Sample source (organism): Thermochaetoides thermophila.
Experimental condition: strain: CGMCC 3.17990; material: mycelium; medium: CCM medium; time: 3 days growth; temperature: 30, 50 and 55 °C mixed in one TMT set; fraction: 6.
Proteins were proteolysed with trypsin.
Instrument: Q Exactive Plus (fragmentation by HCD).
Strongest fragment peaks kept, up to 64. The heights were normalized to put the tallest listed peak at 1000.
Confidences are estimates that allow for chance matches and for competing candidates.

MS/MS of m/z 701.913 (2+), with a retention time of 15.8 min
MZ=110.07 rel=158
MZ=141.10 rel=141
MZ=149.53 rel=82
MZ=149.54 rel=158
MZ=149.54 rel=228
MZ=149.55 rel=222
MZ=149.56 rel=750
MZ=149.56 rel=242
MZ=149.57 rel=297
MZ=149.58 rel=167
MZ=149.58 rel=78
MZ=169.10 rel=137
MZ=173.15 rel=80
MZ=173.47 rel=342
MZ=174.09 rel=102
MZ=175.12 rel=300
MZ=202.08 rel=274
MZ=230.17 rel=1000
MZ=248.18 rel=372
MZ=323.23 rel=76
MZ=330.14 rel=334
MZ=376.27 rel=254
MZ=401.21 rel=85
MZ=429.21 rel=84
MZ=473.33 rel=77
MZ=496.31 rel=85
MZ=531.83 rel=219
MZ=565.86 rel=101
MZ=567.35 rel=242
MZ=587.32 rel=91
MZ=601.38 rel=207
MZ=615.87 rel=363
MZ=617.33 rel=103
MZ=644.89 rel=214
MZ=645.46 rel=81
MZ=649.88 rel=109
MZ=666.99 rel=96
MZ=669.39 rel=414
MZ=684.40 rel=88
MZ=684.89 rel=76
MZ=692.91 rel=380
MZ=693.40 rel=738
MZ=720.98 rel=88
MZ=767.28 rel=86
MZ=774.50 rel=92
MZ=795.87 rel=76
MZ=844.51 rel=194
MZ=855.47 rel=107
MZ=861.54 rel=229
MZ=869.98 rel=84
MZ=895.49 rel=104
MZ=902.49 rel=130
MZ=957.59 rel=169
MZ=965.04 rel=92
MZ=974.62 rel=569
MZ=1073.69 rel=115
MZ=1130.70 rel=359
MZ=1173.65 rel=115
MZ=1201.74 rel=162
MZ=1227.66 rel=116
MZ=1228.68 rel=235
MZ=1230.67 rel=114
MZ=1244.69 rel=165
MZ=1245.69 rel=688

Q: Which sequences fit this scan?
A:
  NSAGVLSEIK(+229.16)R, 0.99

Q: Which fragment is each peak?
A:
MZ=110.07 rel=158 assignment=?
MZ=141.10 rel=141 assignment=?
MZ=149.53 rel=82 assignment=?
MZ=149.54 rel=158 assignment=?
MZ=149.54 rel=228 assignment=?
MZ=149.55 rel=222 assignment=?
MZ=149.56 rel=750 assignment=?
MZ=149.56 rel=242 assignment=?
MZ=149.57 rel=297 assignment=?
MZ=149.58 rel=167 assignment=?
MZ=149.58 rel=78 assignment=?
MZ=169.10 rel=137 assignment=?
MZ=173.15 rel=80 assignment=?
MZ=173.47 rel=342 assignment=?
MZ=174.09 rel=102 assignment=a2
MZ=175.12 rel=300 assignment=y1
MZ=202.08 rel=274 assignment=b2
MZ=230.17 rel=1000 assignment=tag ion
MZ=248.18 rel=372 assignment=?
MZ=323.23 rel=76 assignment=?
MZ=330.14 rel=334 assignment=b4
MZ=376.27 rel=254 assignment=?
MZ=401.21 rel=85 assignment=a5
MZ=429.21 rel=84 assignment=b5
MZ=473.33 rel=77 assignment=?
MZ=496.31 rel=85 assignment=?
MZ=531.83 rel=219 assignment=?
MZ=565.86 rel=101 assignment=y8++
MZ=567.35 rel=242 assignment=?
MZ=587.32 rel=91 assignment=?
MZ=601.38 rel=207 assignment=y9++
MZ=615.87 rel=363 assignment=?
MZ=617.33 rel=103 assignment=?
MZ=644.89 rel=214 assignment=y10++
MZ=645.46 rel=81 assignment=y3
MZ=649.88 rel=109 assignment=?
MZ=666.99 rel=96 assignment=?
MZ=669.39 rel=414 assignment=?
MZ=684.40 rel=88 assignment=?
MZ=684.89 rel=76 assignment=?
MZ=692.91 rel=380 assignment=p-H2O++
MZ=693.40 rel=738 assignment=p-NH3++
MZ=720.98 rel=88 assignment=?
MZ=767.28 rel=86 assignment=?
MZ=774.50 rel=92 assignment=y4
MZ=795.87 rel=76 assignment=?
MZ=844.51 rel=194 assignment=y5-NH3
MZ=855.47 rel=107 assignment=?
MZ=861.54 rel=229 assignment=y5
MZ=869.98 rel=84 assignment=?
MZ=895.49 rel=104 assignment=?
MZ=902.49 rel=130 assignment=?
MZ=957.59 rel=169 assignment=y6-NH3
MZ=965.04 rel=92 assignment=?
MZ=974.62 rel=569 assignment=y6
MZ=1073.69 rel=115 assignment=y7
MZ=1130.70 rel=359 assignment=y8
MZ=1173.65 rel=115 assignment=?
MZ=1201.74 rel=162 assignment=y9
MZ=1227.66 rel=116 assignment=?
MZ=1228.68 rel=235 assignment=?
MZ=1230.67 rel=114 assignment=?
MZ=1244.69 rel=165 assignment=?
MZ=1245.69 rel=688 assignment=?

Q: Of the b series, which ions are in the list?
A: b2, b4 and b5.

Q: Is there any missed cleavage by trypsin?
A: Yes, 1: after K10.

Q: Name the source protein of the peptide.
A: Glucanase (CTHT_0031000, G0S477, Chaetomium thermophilum), residues 314 to 324.